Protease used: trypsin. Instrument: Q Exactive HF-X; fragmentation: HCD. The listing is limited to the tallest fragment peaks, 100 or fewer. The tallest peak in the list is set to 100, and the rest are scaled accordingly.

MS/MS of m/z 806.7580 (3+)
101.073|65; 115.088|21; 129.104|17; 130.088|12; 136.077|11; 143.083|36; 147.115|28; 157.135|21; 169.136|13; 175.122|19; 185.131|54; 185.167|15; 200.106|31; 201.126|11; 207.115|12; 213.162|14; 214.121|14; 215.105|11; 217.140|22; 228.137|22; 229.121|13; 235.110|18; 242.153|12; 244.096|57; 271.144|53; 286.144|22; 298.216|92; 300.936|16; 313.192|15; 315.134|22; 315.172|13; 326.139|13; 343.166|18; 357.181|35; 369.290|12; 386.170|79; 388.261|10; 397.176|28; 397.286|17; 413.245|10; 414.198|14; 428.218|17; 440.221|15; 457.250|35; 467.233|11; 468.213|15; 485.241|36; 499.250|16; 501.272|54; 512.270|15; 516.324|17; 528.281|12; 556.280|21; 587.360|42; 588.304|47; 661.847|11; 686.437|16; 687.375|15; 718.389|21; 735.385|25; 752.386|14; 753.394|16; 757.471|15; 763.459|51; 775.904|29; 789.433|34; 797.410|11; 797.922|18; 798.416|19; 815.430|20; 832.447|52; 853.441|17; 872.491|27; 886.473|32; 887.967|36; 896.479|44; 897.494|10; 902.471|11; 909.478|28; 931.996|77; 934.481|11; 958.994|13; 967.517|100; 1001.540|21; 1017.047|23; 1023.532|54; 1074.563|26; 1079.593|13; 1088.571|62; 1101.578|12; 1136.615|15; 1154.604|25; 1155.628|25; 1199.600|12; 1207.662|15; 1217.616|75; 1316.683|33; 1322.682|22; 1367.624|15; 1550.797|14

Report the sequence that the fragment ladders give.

Given a precursor m/z of 806.7580 and a charge of 3+, the neutral mass equals 2417.252 Da.

With water plus a proton (19.018) as the starting point, the y ladder from the C-terminus reads:
y1 147.115: +128.097 = K
y? 501.272: +354.157 = an open gap
y? 588.304: +87.032 = S
y? 687.375: +99.071 = V
y? 815.430: +128.055 = Q
y? 886.473: +71.043 = A
y? 1023.532: +137.059 = H
y? 1136.615: +113.083 = L/I
y? 1207.662: +71.047 = A
y? 1322.682: +115.020 = D
y? 1550.797: +228.115 = a gap, perhaps D + L/I, or E + V
End of the y ladder to MH+: 867.46 = an open gap

b series | from N-terminus | start H+ (1.007):
b2 143.083: +142.076 = tentatively A + A
b3 271.144: +128.061 = Q
b4 386.170: +115.026 = D
b5 485.241: +99.071 = V
b6 556.280: +71.039 = A

Across the two ladders, b 556.280 to the complement of y 1550.797: 312.19 = tentatively R + R

The steps fix <142.076>QDVA<312.19><228.115>DALHAQVS<354.157>K, where a mass stands for residues that they leave open. Read L as L or I.

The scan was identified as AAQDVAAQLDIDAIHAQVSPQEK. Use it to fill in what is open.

The gap of 142.076 is AA, calculated 142.074.
The gap of 312.19 is AQL, calculated 312.180.
The gap of 228.115 is DI, calculated 228.111.
The gap of 354.157 is PQE, calculated 354.154.
The peptide's calculated mass is 2417.219 Da.

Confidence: very strong
Assigned peaks:
imm Q 101.07
a2 115.09
y1-H2O 129.10
y1-NH3 130.09
b2 143.08
y1 147.12
int AI-CO 157.14
int AI 185.13
int AQ 200.11
int LD-CO 201.13
int DV 215.11
int QV 228.14
int LD 229.12
int QL 242.15
int QD 244.10
b3 271.14
y5-NH3(2+) 286.14
int AQD 315.13
int QVS 315.17
int QDV 343.17
int QLD 357.18
b4 386.17
int IDAI 413.25
b5-H2O 467.23
b5-NH3 468.21
b5 485.24
y4 501.27
y9(2+) 512.27
a6 528.28
b6 556.28
y5 588.30
y12(2+) 661.85
y6 687.38
y13(2+) 718.39
y14(2+) 775.90
y7-NH3 798.42
y7 815.43
y15(2+) 832.45
y8 886.47
y16-NH3(2+) 887.97
y16(2+) 896.48
y17(2+) 932.00
y18-NH3(2+) 958.99
y18(2+) 967.52
y19(2+) 1017.05
y9 1023.53
y20(2+) 1074.56
y10 1136.62
y11 1207.66
y12 1322.68
y14 1550.80
Likely co-fragmented peptide: GGVVDGNIANLDDINK (2+), giving b3 214.12, b4 313.19, b5 428.22, y8 902.47